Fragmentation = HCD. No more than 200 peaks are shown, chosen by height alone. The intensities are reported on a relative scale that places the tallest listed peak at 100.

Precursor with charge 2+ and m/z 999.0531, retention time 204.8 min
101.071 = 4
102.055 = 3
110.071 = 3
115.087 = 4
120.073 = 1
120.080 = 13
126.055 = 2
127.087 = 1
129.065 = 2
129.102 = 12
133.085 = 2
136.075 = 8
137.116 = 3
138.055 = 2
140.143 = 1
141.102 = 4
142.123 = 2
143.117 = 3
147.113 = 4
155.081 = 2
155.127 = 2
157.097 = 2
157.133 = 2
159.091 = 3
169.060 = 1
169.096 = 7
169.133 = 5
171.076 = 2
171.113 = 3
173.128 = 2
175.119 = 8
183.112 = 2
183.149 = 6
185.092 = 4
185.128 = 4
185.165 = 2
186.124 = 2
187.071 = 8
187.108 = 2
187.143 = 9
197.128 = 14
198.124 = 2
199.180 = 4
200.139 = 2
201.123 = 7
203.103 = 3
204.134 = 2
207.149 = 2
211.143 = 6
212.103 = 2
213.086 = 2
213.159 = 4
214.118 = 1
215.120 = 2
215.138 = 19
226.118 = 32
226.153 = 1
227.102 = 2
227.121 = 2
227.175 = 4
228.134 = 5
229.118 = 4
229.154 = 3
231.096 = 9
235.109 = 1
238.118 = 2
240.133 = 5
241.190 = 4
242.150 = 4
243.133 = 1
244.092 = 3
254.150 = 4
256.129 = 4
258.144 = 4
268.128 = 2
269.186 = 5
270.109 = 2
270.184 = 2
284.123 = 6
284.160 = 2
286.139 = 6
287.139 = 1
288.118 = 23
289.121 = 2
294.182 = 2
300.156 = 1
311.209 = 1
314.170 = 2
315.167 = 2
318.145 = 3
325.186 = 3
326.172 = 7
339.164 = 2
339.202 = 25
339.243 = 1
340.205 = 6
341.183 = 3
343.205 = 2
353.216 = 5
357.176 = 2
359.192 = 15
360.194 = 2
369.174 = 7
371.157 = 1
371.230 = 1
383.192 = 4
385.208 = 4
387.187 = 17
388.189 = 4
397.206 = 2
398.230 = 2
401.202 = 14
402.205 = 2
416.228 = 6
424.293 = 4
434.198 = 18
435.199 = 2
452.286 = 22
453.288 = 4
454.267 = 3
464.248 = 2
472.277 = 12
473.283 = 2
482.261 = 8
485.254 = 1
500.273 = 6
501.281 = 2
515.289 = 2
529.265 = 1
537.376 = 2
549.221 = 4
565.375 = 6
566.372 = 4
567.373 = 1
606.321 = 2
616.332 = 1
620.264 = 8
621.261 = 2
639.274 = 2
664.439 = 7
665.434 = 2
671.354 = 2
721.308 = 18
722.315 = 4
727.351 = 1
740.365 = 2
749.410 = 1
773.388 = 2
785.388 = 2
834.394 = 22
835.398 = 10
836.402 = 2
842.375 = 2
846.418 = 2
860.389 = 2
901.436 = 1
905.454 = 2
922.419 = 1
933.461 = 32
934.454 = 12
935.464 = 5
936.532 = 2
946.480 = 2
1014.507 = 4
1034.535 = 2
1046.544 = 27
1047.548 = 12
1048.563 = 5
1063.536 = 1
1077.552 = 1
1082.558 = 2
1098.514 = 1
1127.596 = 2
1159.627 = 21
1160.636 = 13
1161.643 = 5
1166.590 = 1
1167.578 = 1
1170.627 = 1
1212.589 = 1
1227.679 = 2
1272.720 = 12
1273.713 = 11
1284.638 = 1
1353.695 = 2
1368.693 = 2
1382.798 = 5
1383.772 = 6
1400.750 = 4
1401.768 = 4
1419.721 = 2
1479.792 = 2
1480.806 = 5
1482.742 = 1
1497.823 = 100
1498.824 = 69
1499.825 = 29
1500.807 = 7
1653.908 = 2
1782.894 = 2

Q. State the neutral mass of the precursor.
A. The value is 1996.092 Da, the product of (m/z − 1.00728) and 2.

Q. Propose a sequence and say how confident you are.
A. ITEGVPQLLIVLTADRSGD - 99%

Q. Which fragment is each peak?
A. 101.071 immonium Q, 102.055 immonium E, 129.102 internal GV-CO, 157.097 internal GV, 169.060 internal EG-H2O, 185.165 internal IV-CO, 187.071 internal EG, 187.143 a2, 197.128 b2-H2O, 198.124 internal PQ-CO, 199.180 internal LL-CO, 203.103 internal TE-CO, 213.086 internal TE-H2O, 213.159 internal IV, 215.138 b2, 226.118 internal PQ, 227.121 internal PQ M+1, 227.175 internal LL, 231.096 internal TE, 242.150 internal QL, 254.150 internal GVP, 268.128 internal EGV-H2O, 270.109 internal TEG-H2O, 286.139 internal EGV, 288.118 internal TEG, 289.121 internal TEG M+1, 325.186 internal VPQ, 326.172 b3-H2O, 339.202 internal PQL, 340.205 internal PQL M+1, 383.192 b4-H2O, 387.187 internal TEGV, 388.189 internal TEGV M+1, 401.202 b4, 402.205 b4 M+1, 434.198 y4, 435.199 y4 M+1, 452.286 internal PQLL, 453.288 internal PQLL M+1, 472.277 a5, 473.283 a5 M+1, 482.261 b5-H2O, 500.273 b5, 501.281 b5 M+1, 549.221 y5, 620.264 y6, 664.439 internal PQLLIV, 721.308 y7, 722.315 y7 M+1, 749.410 y14²⁺, 834.394 y8, 835.398 y8 M+1, 836.402 y8 M+2, 933.461 y9, 1046.544 y10, 1047.548 y10 M+1, 1159.627 y11, 1160.636 y11 M+1, 1161.643 y11 M+2, 1272.720 y12, 1273.713 y12 M+1, 1480.806 y14-NH3, 1497.823 y14, 1498.824 y14 M+1, 1499.825 y14 M+2, 1653.908 y16